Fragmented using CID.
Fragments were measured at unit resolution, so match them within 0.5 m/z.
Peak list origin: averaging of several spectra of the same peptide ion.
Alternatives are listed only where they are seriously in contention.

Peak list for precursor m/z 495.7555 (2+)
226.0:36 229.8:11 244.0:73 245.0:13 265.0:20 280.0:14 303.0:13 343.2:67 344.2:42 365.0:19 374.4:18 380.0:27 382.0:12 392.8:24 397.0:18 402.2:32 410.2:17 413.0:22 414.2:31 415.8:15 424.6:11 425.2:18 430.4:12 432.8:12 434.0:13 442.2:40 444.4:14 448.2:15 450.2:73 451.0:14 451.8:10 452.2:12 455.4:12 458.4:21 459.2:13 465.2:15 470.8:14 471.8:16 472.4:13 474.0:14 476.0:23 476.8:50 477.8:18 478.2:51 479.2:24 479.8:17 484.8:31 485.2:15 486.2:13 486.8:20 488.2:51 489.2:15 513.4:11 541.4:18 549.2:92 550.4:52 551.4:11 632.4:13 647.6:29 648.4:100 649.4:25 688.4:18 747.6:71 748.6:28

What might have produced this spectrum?
DQVVVM[Oxidation]QR - 99%

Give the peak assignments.
* 226.0 = b2-18
* 244.0 = b2
* 303.0 = y2
* 343.2 = b3
* 374.4 = y6^2
* 425.2 = b4-17
* 442.2 = b4
* 450.2 = y3
* 486.8 = parent-18^2
* 541.4 = b5
* 549.2 = y4
* 648.4 = y5
* 649.4 = y5+i
* 688.4 = b6
* 747.6 = y6
* 748.6 = y6+i

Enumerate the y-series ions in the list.
y2, y3, y4, y5 and y6.

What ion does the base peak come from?
m/z: 648.4 | Ion: y5 | Description: the last 5 residues (VVMQR), charge 1+